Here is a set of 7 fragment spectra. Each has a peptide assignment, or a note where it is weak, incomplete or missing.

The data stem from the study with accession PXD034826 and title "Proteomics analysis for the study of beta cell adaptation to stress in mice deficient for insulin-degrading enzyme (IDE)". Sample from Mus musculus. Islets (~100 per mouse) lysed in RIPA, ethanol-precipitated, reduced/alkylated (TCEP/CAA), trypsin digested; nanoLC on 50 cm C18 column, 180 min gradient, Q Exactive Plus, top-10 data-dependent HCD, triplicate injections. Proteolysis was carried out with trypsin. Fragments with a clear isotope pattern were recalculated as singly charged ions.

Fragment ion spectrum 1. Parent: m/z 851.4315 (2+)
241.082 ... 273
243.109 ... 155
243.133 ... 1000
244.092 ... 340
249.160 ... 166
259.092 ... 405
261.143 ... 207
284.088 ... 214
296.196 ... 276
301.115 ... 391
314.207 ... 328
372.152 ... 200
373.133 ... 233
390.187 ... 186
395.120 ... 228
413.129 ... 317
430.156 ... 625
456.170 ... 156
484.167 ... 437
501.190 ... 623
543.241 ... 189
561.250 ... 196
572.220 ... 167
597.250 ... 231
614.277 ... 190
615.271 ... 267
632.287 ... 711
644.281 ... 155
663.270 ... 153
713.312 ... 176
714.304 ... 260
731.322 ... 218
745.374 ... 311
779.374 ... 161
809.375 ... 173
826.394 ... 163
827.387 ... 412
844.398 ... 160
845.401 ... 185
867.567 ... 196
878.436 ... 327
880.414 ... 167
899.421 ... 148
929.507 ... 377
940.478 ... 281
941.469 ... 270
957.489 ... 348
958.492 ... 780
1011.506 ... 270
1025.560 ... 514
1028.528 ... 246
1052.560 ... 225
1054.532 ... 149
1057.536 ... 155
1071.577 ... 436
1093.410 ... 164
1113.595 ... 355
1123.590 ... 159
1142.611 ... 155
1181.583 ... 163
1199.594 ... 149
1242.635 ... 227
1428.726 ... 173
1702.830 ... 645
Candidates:
#1 LISLTDENALAGNEEL: 90%
Fragment matches:
241.082 ... 273 [unknown]
243.109 ... 155 [AGN internal]
243.133 ... 1000 [y2-H2O]
244.092 ... 340 [unknown]
249.160 ... 166 [unknown]
259.092 ... 405 [unknown]
261.143 ... 207 [y2]
284.088 ... 214 [unknown]
296.196 ... 276 [b3-H2O]
301.115 ... 391 [GNE internal]
314.207 ... 328 [b3]
372.152 ... 200 [AGNE internal]
373.133 ... 233 [NEE internal]
390.187 ... 186 [y3]
395.120 ... 228 [unknown]
413.129 ... 317 [unknown]
430.156 ... 625 [DENA internal]
456.170 ... 156 [unknown]
484.167 ... 437 [unknown]
501.190 ... 623 [unknown]
543.241 ... 189 [y5-H2O]
561.250 ... 196 [y5]
572.220 ... 167 [unknown]
597.250 ... 231 [unknown]
614.277 ... 190 [y6-H2O]
615.271 ... 267 [unknown]
632.287 ... 711 [y6]
644.281 ... 155 [unknown]
663.270 ... 153 [unknown]
713.312 ... 176 [unknown]
714.304 ... 260 [unknown]
731.322 ... 218 [unknown]
745.374 ... 311 [y7]
779.374 ... 161 [unknown]
809.375 ... 173 [unknown]
826.394 ... 163 [unknown]
827.387 ... 412 [unknown]
844.398 ... 160 [unknown]
845.401 ... 185 [unknown]
867.567 ... 196 [unknown]
878.436 ... 327 [unknown]
880.414 ... 167 [unknown]
899.421 ... 148 [unknown]
929.507 ... 377 [unknown]
940.478 ... 281 [unknown]
941.469 ... 270 [unknown]
957.489 ... 348 [b9]
958.492 ... 780 [unknown]
1011.506 ... 270 [unknown]
1025.560 ... 514 [unknown]
1028.528 ... 246 [unknown]
1052.560 ... 225 [b10-H2O]
1054.532 ... 149 [unknown]
1057.536 ... 155 [unknown]
1071.577 ... 436 [unknown]
1093.410 ... 164 [unknown]
1113.595 ... 355 [unknown]
1123.590 ... 159 [b11-H2O]
1142.611 ... 155 [unknown]
1181.583 ... 163 [unknown]
1199.594 ... 149 [unknown]
1242.635 ... 227 [unknown]
1428.726 ... 173 [unknown]
1702.830 ... 645 [unknown]

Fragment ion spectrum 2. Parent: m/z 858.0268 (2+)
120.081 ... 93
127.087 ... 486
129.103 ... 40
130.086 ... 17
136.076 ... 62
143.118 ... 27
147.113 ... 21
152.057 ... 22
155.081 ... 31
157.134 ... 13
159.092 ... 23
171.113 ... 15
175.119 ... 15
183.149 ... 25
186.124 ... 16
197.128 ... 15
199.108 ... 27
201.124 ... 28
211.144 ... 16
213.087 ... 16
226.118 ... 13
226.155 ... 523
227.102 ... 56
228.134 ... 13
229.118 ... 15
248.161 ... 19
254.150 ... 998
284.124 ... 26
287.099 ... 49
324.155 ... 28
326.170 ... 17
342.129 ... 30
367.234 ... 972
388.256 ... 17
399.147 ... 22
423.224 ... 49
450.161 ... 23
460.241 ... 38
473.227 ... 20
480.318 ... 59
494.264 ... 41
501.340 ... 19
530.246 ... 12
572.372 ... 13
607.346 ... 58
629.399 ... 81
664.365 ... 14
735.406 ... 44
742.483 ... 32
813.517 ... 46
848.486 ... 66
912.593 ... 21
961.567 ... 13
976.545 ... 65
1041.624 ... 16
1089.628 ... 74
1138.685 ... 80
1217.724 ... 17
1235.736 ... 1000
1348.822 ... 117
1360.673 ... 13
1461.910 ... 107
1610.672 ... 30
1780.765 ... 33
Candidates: no peptide assigned

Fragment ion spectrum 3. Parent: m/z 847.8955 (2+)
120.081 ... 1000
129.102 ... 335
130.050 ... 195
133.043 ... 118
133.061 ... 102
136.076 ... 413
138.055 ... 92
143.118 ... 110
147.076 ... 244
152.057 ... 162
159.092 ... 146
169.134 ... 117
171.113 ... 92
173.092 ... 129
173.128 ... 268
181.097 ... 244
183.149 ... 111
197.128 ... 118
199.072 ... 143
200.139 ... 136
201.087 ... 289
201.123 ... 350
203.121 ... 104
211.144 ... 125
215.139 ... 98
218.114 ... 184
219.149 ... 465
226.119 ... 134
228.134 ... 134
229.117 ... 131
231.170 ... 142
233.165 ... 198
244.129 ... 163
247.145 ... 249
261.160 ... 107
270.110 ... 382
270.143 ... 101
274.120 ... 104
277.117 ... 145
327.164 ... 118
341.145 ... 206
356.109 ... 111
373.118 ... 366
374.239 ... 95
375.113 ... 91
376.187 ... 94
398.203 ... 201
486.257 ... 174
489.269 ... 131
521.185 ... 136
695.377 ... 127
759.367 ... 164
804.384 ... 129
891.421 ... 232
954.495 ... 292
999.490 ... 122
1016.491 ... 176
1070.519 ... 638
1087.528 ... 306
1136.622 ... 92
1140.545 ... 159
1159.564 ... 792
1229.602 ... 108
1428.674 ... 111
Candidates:
#1 VFEEDALSWEDKLN: 80%
Fragment matches:
120.081 ... 1000 [imm F]
129.102 ... 335 [unknown]
130.050 ... 195 [unknown]
133.043 ... 118 [unknown]
133.061 ... 102 [y1]
136.076 ... 413 [unknown]
138.055 ... 92 [unknown]
143.118 ... 110 [unknown]
147.076 ... 244 [unknown]
152.057 ... 162 [unknown]
159.092 ... 146 [imm W]
169.134 ... 117 [unknown]
171.113 ... 92 [unknown]
173.092 ... 129 [unknown]
173.128 ... 268 [unknown]
181.097 ... 244 [unknown]
183.149 ... 111 [unknown]
197.128 ... 118 [unknown]
199.072 ... 143 [unknown]
200.139 ... 136 [unknown]
201.087 ... 289 [unknown]
201.123 ... 350 [unknown]
203.121 ... 104 [unknown]
211.144 ... 125 [unknown]
215.139 ... 98 [unknown]
218.114 ... 184 [unknown]
219.149 ... 465 [a2]
226.119 ... 134 [unknown]
228.134 ... 134 [y2-H2O]
229.117 ... 131 [y2-NH3]
231.170 ... 142 [unknown]
233.165 ... 198 [unknown]
244.129 ... 163 [unknown]
247.145 ... 249 [b2]
261.160 ... 107 [unknown]
270.110 ... 382 [unknown]
270.143 ... 101 [unknown]
274.120 ... 104 [unknown]
277.117 ... 145 [unknown]
327.164 ... 118 [unknown]
341.145 ... 206 [unknown]
356.109 ... 111 [unknown]
373.118 ... 366 [unknown]
374.239 ... 95 [y3]
375.113 ... 91 [unknown]
376.187 ... 94 [b3]
398.203 ... 201 [unknown]
486.257 ... 174 [EDKL internal]
489.269 ... 131 [y4]
521.185 ... 136 [FEED internal]
695.377 ... 127 [unknown]
759.367 ... 164 [unknown]
804.384 ... 129 [b7]
891.421 ... 232 [b8]
954.495 ... 292 [unknown]
999.490 ... 122 [unknown]
1016.491 ... 176 [unknown]
1070.519 ... 638 [unknown]
1087.528 ... 306 [unknown]
1136.622 ... 92 [unknown]
1140.545 ... 159 [unknown]
1159.564 ... 792 [unknown]
1229.602 ... 108 [unknown]
1428.674 ... 111 [unknown]

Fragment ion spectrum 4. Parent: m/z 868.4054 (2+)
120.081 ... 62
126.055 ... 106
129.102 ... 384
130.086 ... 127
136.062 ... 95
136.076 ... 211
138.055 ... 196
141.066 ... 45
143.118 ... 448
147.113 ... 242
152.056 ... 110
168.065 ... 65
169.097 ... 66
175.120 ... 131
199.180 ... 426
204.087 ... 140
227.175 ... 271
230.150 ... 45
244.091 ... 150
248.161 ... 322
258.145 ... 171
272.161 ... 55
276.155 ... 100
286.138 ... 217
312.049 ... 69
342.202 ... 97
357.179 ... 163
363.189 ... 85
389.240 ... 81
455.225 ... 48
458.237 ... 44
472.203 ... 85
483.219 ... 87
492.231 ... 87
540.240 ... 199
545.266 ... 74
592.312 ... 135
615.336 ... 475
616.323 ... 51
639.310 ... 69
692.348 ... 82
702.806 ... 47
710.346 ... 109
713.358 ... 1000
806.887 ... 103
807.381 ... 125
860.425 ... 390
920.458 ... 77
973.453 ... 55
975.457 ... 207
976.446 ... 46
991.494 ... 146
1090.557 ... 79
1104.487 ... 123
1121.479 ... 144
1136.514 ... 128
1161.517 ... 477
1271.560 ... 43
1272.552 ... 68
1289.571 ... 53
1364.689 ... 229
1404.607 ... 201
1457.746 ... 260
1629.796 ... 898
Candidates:
#1 (cam)-LDADKYENDPELEK: 70%
Fragment matches:
120.081 ... 62 [unknown]
126.055 ... 106 [unknown]
129.102 ... 384 [y1-H2O]
130.086 ... 127 [y1-NH3]
136.062 ... 95 [unknown]
136.076 ... 211 [imm Y]
138.055 ... 196 [unknown]
141.066 ... 45 [unknown]
143.118 ... 448 [a1]
147.113 ... 242 [y1]
152.056 ... 110 [unknown]
168.065 ... 65 [unknown]
169.097 ... 66 [unknown]
175.120 ... 131 [unknown]
199.180 ... 426 [unknown]
204.087 ... 140 [unknown]
227.175 ... 271 [unknown]
230.150 ... 45 [unknown]
244.091 ... 150 [unknown]
248.161 ... 322 [unknown]
258.145 ... 171 [a2]
272.161 ... 55 [unknown]
276.155 ... 100 [y2]
286.138 ... 217 [b2]
312.049 ... 69 [unknown]
342.202 ... 97 [unknown]
357.179 ... 163 [b3]
363.189 ... 85 [unknown]
389.240 ... 81 [y3]
455.225 ... 48 [unknown]
458.237 ... 44 [unknown]
472.203 ... 85 [b4]
483.219 ... 87 [unknown]
492.231 ... 87 [unknown]
540.240 ... 199 [unknown]
545.266 ... 74 [unknown]
592.312 ... 135 [unknown]
615.336 ... 475 [y5]
616.323 ... 51 [unknown]
639.310 ... 69 [unknown]
692.348 ... 82 [unknown]
702.806 ... 47 [unknown]
710.346 ... 109 [unknown]
713.358 ... 1000 [unknown]
806.887 ... 103 [unknown]
807.381 ... 125 [unknown]
860.425 ... 390 [unknown]
920.458 ... 77 [unknown]
973.453 ... 55 [y8]
975.457 ... 207 [unknown]
976.446 ... 46 [unknown]
991.494 ... 146 [unknown]
1090.557 ... 79 [unknown]
1104.487 ... 123 [unknown]
1121.479 ... 144 [b9]
1136.514 ... 128 [y9]
1161.517 ... 477 [unknown]
1271.560 ... 43 [unknown]
1272.552 ... 68 [unknown]
1289.571 ... 53 [unknown]
1364.689 ... 229 [unknown]
1404.607 ... 201 [unknown]
1457.746 ... 260 [unknown]
1629.796 ... 898 [unknown]

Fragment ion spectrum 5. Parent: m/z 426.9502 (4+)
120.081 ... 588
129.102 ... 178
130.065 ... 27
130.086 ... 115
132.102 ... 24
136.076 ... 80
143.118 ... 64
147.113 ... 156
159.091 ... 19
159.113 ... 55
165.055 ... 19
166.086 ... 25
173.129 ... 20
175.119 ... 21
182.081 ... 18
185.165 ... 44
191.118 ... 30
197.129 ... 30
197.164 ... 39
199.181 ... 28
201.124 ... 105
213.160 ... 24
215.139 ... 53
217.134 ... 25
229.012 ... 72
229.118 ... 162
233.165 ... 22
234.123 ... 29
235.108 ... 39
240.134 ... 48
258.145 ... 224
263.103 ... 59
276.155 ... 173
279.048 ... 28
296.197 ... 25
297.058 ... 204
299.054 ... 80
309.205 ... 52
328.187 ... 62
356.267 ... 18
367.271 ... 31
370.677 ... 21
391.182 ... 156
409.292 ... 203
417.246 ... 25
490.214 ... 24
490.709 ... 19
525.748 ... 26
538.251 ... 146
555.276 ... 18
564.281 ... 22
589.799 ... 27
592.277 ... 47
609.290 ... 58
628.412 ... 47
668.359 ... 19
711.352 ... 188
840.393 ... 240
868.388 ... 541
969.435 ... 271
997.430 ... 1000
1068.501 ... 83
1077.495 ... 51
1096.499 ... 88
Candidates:
#1 VLVGANFEEVAFDEK + a calcium ion in place of two protons (+37.947 Da) (site open): 90%
Fragment matches:
120.081 ... 588 [imm F]
129.102 ... 178 [y1-H2O]
130.065 ... 27 [unknown]
130.086 ... 115 [y1-NH3]
132.102 ... 24 [unknown]
136.076 ... 80 [unknown]
143.118 ... 64 [unknown]
147.113 ... 156 [y1]
159.091 ... 19 [unknown]
159.113 ... 55 [unknown]
165.055 ... 19 [unknown]
166.086 ... 25 [unknown]
173.129 ... 20 [unknown]
175.119 ... 21 [unknown]
182.081 ... 18 [unknown]
185.165 ... 44 [a2]
191.118 ... 30 [unknown]
197.129 ... 30 [unknown]
197.164 ... 39 [unknown]
199.181 ... 28 [unknown]
201.124 ... 105 [EV-CO internal]
213.160 ... 24 [b2]
215.139 ... 53 [unknown]
217.134 ... 25 [unknown]
229.012 ... 72 [unknown]
229.118 ... 162 [EV internal]
233.165 ... 22 [unknown]
234.123 ... 29 [unknown]
235.108 ... 39 [FD-CO internal]
240.134 ... 48 [unknown]
258.145 ... 224 [y2-H2O]
263.103 ... 59 [FD internal]
276.155 ... 173 [y2]
279.048 ... 28 [unknown]
296.197 ... 25 [unknown]
297.058 ... 204 [unknown]
299.054 ... 80 [unknown]
309.205 ... 52 [unknown]
328.187 ... 62 [unknown]
356.267 ... 18 [unknown]
367.271 ... 31 [unknown]
370.677 ... 21 [unknown]
391.182 ... 156 [y3]
409.292 ... 203 [unknown]
417.246 ... 25 [unknown]
490.214 ... 24 [unknown]
490.709 ... 19 [unknown]
525.748 ... 26 [unknown]
538.251 ... 146 [y4]
555.276 ... 18 [unknown]
564.281 ... 22 [unknown]
589.799 ... 27 [unknown]
592.277 ... 47 [unknown]
609.290 ... 58 [y5]
628.412 ... 47 [unknown]
668.359 ... 19 [unknown]
711.352 ... 188 [unknown]
840.393 ... 240 [a8]
868.388 ... 541 [b8]
969.435 ... 271 [a9]
997.430 ... 1000 [b9]
1068.501 ... 83 [a10]
1077.495 ... 51 [unknown]
1096.499 ... 88 [b10]

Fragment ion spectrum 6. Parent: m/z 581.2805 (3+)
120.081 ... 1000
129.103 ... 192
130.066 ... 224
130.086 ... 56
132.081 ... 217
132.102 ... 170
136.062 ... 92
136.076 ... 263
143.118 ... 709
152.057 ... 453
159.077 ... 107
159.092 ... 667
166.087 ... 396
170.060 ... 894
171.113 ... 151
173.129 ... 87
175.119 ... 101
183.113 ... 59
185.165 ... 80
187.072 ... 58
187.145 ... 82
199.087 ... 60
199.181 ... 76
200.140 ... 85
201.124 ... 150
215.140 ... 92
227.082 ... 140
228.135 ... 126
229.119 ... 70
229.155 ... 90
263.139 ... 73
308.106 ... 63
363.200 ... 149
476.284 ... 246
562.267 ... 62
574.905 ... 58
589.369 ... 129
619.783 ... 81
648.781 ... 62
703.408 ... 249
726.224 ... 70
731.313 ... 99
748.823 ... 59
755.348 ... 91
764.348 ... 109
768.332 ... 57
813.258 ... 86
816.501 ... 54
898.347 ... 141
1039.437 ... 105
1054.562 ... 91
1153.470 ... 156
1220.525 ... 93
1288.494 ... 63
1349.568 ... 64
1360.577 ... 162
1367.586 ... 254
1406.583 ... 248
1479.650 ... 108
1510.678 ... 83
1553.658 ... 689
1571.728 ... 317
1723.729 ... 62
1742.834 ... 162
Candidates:
#1 GLGTDEDSILNLLTSR with a calcium ion in place of two protons (+37.947 Da) (unlocalised): 90%
Fragment matches:
120.081 ... 1000 [unknown]
129.103 ... 192 [unknown]
130.066 ... 224 [unknown]
130.086 ... 56 [unknown]
132.081 ... 217 [unknown]
132.102 ... 170 [unknown]
136.062 ... 92 [unknown]
136.076 ... 263 [unknown]
143.118 ... 709 [a2]
152.057 ... 453 [unknown]
159.077 ... 107 [unknown]
159.092 ... 667 [unknown]
166.087 ... 396 [unknown]
170.060 ... 894 [unknown]
171.113 ... 151 [b2]
173.129 ... 87 [unknown]
175.119 ... 101 [y1]
183.113 ... 59 [unknown]
185.165 ... 80 [unknown]
187.072 ... 58 [unknown]
187.145 ... 82 [unknown]
199.087 ... 60 [unknown]
199.181 ... 76 [unknown]
200.140 ... 85 [a3]
201.124 ... 150 [unknown]
215.140 ... 92 [unknown]
227.082 ... 140 [unknown]
228.135 ... 126 [b3]
229.119 ... 70 [unknown]
229.155 ... 90 [unknown]
263.139 ... 73 [unknown]
308.106 ... 63 [unknown]
363.200 ... 149 [y3]
476.284 ... 246 [y4]
562.267 ... 62 [unknown]
574.905 ... 58 [unknown]
589.369 ... 129 [y5]
619.783 ... 81 [unknown]
648.781 ... 62 [unknown]
703.408 ... 249 [y6]
726.224 ... 70 [b7]
731.313 ... 99 [unknown]
748.823 ... 59 [unknown]
755.348 ... 91 [unknown]
764.348 ... 109 [unknown]
768.332 ... 57 [unknown]
813.258 ... 86 [b8]
816.501 ... 54 [y7]
898.347 ... 141 [unknown]
1039.437 ... 105 [b10]
1054.562 ... 91 [unknown]
1153.470 ... 156 [b11]
1220.525 ... 93 [unknown]
1288.494 ... 63 [unknown]
1349.568 ... 64 [unknown]
1360.577 ... 162 [unknown]
1367.586 ... 254 [unknown]
1406.583 ... 248 [unknown]
1479.650 ... 108 [unknown]
1510.678 ... 83 [unknown]
1553.658 ... 689 [unknown]
1571.728 ... 317 [y14]
1723.729 ... 62 [unknown]
1742.834 ... 162 [unknown]

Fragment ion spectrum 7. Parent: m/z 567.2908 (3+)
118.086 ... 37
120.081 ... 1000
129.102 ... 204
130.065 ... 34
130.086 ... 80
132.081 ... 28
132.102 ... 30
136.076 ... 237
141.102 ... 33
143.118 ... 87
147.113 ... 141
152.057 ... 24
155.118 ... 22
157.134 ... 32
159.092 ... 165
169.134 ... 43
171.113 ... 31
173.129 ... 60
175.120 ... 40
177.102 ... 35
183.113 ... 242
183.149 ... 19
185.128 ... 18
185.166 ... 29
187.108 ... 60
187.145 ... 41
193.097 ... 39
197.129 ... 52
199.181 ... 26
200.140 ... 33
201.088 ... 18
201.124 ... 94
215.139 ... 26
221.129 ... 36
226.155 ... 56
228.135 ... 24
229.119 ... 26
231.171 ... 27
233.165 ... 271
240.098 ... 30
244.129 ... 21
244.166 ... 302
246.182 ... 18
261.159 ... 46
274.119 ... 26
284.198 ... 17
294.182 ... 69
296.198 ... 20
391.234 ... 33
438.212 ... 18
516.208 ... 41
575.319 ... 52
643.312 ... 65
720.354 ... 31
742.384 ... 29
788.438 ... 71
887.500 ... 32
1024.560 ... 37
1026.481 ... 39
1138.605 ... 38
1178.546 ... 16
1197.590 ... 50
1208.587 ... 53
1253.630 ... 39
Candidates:
#1 FLWN(deam)NHVVNPSFPK: 85%
#2 FLWNN(deam)HVVNPSFPK: 15%
Too few site-determining ions to place the modification firmly.
Fragment matches for the first candidate:
118.086 ... 37 [unknown]
120.081 ... 1000 [imm F]
129.102 ... 204 [y1-H2O]
130.065 ... 34 [unknown]
130.086 ... 80 [y1-NH3]
132.081 ... 28 [unknown]
132.102 ... 30 [unknown]
136.076 ... 237 [unknown]
141.102 ... 33 [unknown]
143.118 ... 87 [unknown]
147.113 ... 141 [y1]
152.057 ... 24 [unknown]
155.118 ... 22 [unknown]
157.134 ... 32 [unknown]
159.092 ... 165 [imm W]
169.134 ... 43 [unknown]
171.113 ... 31 [unknown]
173.129 ... 60 [unknown]
175.120 ... 40 [unknown]
177.102 ... 35 [unknown]
183.113 ... 242 [unknown]
183.149 ... 19 [unknown]
185.128 ... 18 [unknown]
185.166 ... 29 [unknown]
187.108 ... 60 [unknown]
187.145 ... 41 [unknown]
193.097 ... 39 [unknown]
197.129 ... 52 [unknown]
199.181 ... 26 [unknown]
200.140 ... 33 [unknown]
201.088 ... 18 [unknown]
201.124 ... 94 [unknown]
215.139 ... 26 [unknown]
221.129 ... 36 [unknown]
226.155 ... 56 [y2-H2O]
228.135 ... 24 [unknown]
229.119 ... 26 [unknown]
231.171 ... 27 [unknown]
233.165 ... 271 [a2]
240.098 ... 30 [unknown]
244.129 ... 21 [unknown]
244.166 ... 302 [y2]
246.182 ... 18 [unknown]
261.159 ... 46 [b2]
274.119 ... 26 [unknown]
284.198 ... 17 [unknown]
294.182 ... 69 [unknown]
296.198 ... 20 [unknown]
391.234 ... 33 [y3]
438.212 ... 18 [unknown]
516.208 ... 41 [unknown]
575.319 ... 52 [y5]
643.312 ... 65 [unknown]
720.354 ... 31 [y12^2]
742.384 ... 29 [unknown]
788.438 ... 71 [y7]
887.500 ... 32 [y8]
1024.560 ... 37 [y9]
1026.481 ... 39 [unknown]
1138.605 ... 38 [y10]
1178.546 ... 16 [unknown]
1197.590 ... 50 [unknown]
1208.587 ... 53 [unknown]
1253.630 ... 39 [y11]